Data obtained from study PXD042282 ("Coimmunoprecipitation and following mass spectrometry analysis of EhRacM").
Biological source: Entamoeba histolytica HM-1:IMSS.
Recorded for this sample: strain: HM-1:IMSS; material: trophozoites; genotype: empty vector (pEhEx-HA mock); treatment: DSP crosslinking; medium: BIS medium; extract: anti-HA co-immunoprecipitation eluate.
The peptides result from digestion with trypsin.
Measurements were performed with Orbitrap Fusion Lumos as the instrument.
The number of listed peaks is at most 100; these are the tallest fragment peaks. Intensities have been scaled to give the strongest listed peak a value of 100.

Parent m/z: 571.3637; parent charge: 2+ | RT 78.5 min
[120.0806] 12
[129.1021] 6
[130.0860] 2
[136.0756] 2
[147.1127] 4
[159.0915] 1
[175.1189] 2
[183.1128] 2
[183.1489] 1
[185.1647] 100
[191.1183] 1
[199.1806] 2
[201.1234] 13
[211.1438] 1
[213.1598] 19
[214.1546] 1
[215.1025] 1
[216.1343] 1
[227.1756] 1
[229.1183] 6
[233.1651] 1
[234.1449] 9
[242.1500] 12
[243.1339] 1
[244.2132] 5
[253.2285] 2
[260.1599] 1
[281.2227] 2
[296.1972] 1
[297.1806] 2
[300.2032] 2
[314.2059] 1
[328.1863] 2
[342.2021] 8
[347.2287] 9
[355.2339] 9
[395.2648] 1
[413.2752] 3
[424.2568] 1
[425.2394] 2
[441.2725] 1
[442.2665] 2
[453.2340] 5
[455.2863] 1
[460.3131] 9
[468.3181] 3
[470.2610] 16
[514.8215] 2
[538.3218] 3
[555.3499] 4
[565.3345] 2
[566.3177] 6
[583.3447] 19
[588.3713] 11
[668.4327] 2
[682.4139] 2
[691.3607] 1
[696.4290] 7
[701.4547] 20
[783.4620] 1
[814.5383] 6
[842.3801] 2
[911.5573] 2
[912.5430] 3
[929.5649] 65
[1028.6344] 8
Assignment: LVDLIQIISK
How sure: 0.99
PTMs: none
Theoretical neutral mass: 1140.7118 Da
Mass error: +0.9 ppm
Matched intensity: 80%
Cleavages seen: 9 of 9
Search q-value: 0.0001
Protein: Glyceraldehyde-3-phosphate dehydrogenase (EHI_008200, C4LVR9)
Location: 323-332
Residues the ladder does not order: none
Explained peaks:
ion	m/z
y1-H2O	129.10
y1-NH3	130.09
y1	147.11
int IS-H2O	183.11
a2	185.16
int LI-CO	199.18
int IS	201.12
b2	213.16
int IQ-CO	214.15
int VD	215.10
y2-H2O	216.13
int LI	227.18
int DL	229.12
y2	234.14
int IQ	242.15
int IIS-H2O	296.20
int IIS	314.21
b3	328.19
int DLI	342.20
y3	347.23
int LIQ	355.23
a4	413.28
b4	441.27
int QIIS	442.27
y4	460.31
int LIQI	468.32
int DLIQ	470.26
y9(2+)	514.82
y5	588.37
b6	682.41
y6	701.45
y7	814.54
y8-H2O	911.56
y8-NH3	912.54
y8	929.56
y9	1028.63